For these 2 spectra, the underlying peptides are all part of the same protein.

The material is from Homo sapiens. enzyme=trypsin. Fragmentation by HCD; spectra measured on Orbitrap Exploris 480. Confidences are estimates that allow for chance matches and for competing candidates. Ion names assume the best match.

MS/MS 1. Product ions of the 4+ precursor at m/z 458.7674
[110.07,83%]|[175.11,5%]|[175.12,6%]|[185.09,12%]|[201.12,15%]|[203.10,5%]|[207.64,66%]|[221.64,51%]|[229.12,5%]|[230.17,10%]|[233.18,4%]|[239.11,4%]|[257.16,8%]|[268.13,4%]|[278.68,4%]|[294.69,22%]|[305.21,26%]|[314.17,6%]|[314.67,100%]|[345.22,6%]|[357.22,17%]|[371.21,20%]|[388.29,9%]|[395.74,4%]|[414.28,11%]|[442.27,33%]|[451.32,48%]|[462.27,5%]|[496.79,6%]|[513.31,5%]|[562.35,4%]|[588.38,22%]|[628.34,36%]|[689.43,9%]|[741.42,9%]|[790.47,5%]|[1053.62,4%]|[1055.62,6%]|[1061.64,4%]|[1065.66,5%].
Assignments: {"immonium H": 110.07, "int TT-CO": 175.11, "int TT-H2O": 185.09, "int VT": 201.12, "int TT": 203.10, "b1^2+": 221.64, "int DI": 229.12, "int TH": 239.11, "b2^2+": 257.16, "y2^2+": 294.69, "tag ion": 305.21, "b3^2+": 314.67, "y3^2+": 345.22, "b4^2+": 371.21, "y4^2+": 395.74, "a1": 414.28, "b1": 442.27, "y1": 451.32, "b6-H2O^2+": 462.27, "y6^2+": 496.79, "b2": 513.31, "y2": 588.38, "b3": 628.34, "y3": 689.43, "b4": 741.42, "y4": 790.47}
Plausible peptides:
1) (+304.21)-HADIVTTTTHK(+304.21)	very high, 99%

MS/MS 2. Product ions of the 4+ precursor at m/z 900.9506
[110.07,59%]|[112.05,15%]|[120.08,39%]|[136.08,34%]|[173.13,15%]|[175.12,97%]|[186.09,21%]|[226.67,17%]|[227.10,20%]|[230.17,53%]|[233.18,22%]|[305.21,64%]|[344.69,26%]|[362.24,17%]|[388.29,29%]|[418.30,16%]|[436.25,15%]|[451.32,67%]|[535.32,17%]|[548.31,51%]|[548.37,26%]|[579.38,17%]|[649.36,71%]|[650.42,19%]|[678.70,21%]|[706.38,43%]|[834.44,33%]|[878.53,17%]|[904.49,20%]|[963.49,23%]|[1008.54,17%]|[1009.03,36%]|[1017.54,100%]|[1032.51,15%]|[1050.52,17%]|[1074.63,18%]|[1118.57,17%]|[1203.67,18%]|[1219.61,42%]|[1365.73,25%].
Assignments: {"y1": 175.12, "int GQ": 186.09, "int PE": 227.10, "tag ion": 305.21, "b1": 362.24, "b2": 548.31, "b3": 649.36, "y13^3+": 678.70, "b4": 706.38, "b5": 834.44, "y11^2+": 904.49, "b6": 963.49, "y13-H2O^2+": 1008.54, "y13-NH3^2+": 1009.03, "y13^2+": 1017.54, "b7-H2O": 1032.51, "b7": 1050.52, "y15^2+": 1118.57, "y17^2+": 1219.61}
Plausible peptides:
1) (+304.21)-GWTGQESLSDSDPEMWELLQREK(+304.21)DR	very high, 99%

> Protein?
Serine hydroxymethyltransferase, mitochondrial (SHMT2, P34897).

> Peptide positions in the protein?
GWTGQESLSDSDPEMWELLQREKDR (42-66), HADIVTTTTHK (270-280).

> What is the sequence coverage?
36 of the 504 residues, or 7%.